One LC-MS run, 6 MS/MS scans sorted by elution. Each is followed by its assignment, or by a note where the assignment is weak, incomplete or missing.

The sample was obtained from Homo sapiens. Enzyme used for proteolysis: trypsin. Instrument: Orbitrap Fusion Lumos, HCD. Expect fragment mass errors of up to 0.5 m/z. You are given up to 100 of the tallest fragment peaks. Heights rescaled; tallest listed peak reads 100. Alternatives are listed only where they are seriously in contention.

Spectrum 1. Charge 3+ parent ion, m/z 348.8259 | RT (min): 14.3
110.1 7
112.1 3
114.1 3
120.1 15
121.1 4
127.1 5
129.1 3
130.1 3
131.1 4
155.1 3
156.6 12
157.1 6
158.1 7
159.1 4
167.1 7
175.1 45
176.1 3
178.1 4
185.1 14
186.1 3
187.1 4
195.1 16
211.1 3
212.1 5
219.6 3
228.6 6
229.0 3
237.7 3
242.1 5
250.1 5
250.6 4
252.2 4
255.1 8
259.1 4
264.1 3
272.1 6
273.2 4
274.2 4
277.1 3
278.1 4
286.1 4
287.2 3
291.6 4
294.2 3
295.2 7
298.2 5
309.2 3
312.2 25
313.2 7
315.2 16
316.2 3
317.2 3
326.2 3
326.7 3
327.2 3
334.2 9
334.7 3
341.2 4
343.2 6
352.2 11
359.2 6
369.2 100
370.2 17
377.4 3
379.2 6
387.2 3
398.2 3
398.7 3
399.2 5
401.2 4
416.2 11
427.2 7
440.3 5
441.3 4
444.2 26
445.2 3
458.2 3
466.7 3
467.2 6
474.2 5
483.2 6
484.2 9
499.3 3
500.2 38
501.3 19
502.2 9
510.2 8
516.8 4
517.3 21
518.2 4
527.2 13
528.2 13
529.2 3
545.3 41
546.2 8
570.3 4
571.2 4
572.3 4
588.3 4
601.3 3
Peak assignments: none
Proposed peptide: no confident match

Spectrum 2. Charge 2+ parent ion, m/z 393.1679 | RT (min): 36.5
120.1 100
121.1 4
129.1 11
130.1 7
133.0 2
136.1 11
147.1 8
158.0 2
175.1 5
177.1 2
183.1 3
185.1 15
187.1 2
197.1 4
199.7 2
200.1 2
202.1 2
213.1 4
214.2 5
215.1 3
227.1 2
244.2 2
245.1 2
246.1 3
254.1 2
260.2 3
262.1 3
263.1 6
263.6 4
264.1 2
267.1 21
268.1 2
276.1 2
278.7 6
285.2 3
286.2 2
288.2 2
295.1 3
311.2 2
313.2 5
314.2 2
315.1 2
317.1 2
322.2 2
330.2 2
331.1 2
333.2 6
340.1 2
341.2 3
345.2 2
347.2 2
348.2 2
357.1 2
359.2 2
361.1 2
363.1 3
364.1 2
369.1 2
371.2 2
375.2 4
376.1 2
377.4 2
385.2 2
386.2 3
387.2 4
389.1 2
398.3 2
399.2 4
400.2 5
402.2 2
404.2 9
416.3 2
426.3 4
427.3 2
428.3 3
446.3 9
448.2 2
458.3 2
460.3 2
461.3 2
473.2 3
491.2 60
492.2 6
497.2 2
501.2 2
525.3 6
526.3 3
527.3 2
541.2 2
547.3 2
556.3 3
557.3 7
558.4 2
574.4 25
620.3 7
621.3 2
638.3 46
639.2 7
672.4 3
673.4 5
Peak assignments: none
Proposed peptide: unassigned

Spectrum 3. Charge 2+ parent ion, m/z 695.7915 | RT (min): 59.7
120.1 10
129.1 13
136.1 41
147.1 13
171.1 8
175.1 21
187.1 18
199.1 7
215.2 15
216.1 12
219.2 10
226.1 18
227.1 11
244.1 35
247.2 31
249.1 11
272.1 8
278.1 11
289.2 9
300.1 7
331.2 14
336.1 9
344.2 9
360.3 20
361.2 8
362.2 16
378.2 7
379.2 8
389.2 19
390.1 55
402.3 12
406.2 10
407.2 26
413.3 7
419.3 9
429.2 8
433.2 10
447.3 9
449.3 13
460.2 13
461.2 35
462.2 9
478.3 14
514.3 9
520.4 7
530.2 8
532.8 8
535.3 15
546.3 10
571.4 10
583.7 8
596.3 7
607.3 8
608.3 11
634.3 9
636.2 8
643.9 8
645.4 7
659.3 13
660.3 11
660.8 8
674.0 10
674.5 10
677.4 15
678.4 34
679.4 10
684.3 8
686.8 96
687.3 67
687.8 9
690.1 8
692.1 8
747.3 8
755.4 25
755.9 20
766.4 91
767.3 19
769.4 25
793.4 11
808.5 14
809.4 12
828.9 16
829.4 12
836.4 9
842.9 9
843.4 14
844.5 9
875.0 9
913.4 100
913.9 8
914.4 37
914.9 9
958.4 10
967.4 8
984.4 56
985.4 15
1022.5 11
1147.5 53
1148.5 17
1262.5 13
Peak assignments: y1 +K at 147.1, y2 +M at 278.1, y3 +Q at 406.2, y4 +E at 535.3, y6 +AC[Carbamidomethyl] at 766.4, y7 +F at 913.4, y8 +A at 984.4, y9 +Y at 1147.5, y10 +D at 1262.5, b2 +QD at 244.1, b3 +Y at 407.2, b4 +A at 478.3, y1-H2O at 129.1, b2-H2O at 226.1, b3-NH3 at 390.1, b4-H2O at 460.2, b4-NH3 at 461.2, b5-H2O at 607.3, b5-NH3 at 608.3, a3 at 379.2, b3-H2O or y3-NH3 at 389.2, p-H2O^2 at 686.8, immonium F at 120.1, immonium Y at 136.1, b4-NH3 isotope at 462.2, y6 isotope at 767.3, y9 isotope at 1148.5
Proposed peptide: QDYAFAC[Carbamidomethyl]EQMK
Probability correct: 99%
Next best: -
PTMs: carbamidomethylation on C7
Explained intensity: 47%

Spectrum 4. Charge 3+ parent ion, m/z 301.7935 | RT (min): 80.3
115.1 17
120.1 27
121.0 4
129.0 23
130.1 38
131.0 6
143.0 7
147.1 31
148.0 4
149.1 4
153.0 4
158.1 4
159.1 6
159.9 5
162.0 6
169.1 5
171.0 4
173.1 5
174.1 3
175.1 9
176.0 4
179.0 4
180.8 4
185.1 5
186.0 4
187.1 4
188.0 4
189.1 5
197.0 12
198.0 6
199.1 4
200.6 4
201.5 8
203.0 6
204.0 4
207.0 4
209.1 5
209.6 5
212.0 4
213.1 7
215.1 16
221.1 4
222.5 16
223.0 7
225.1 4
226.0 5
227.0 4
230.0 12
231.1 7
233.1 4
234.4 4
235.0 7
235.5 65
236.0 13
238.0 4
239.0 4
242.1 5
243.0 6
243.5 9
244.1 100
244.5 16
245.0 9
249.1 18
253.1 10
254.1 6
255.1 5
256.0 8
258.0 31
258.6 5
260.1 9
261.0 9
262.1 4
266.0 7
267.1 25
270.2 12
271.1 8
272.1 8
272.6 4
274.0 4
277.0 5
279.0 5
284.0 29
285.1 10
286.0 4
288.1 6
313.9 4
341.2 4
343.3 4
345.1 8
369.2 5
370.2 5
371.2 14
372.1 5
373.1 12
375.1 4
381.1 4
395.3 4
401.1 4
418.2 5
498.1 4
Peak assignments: none
Proposed peptide: no peptide assigned

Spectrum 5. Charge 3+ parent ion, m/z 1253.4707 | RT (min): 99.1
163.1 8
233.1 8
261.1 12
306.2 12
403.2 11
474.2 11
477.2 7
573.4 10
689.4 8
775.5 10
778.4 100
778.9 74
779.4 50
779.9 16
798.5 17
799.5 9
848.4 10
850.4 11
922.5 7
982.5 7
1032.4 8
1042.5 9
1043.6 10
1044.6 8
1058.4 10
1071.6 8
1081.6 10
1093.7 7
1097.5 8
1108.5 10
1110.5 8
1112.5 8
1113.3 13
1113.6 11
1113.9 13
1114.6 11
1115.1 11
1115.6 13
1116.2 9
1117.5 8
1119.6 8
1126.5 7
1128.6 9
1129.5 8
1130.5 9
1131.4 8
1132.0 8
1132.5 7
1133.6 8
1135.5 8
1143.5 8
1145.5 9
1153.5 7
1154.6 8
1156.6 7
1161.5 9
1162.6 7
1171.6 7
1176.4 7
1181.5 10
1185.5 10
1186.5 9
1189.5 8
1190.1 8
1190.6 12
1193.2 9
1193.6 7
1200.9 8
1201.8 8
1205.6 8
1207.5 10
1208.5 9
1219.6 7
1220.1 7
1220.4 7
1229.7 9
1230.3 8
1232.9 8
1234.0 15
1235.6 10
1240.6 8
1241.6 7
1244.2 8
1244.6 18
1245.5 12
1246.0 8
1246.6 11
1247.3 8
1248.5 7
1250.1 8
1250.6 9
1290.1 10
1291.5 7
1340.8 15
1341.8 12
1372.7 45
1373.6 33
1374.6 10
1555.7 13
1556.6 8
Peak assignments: none
Proposed peptide: no peptide assigned

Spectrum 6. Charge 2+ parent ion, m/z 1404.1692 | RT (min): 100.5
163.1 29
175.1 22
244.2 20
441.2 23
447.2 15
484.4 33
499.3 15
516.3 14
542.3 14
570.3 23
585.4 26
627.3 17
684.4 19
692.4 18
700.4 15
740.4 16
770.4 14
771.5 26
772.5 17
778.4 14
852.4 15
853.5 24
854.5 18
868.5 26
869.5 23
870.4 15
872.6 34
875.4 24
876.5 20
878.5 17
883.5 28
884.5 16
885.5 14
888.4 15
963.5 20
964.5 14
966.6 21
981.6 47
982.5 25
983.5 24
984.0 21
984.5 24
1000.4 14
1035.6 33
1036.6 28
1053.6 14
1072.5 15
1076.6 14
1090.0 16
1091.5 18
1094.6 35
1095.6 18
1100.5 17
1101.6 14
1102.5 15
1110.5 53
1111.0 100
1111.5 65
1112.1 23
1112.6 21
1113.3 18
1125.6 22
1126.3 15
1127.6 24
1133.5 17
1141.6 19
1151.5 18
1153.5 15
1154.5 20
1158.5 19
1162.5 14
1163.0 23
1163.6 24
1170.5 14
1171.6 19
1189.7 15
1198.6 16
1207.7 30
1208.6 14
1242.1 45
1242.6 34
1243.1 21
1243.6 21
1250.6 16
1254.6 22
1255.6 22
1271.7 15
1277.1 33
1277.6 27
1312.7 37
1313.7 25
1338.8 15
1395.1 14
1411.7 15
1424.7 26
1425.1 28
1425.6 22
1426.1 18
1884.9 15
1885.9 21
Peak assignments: none
Proposed peptide: no confident match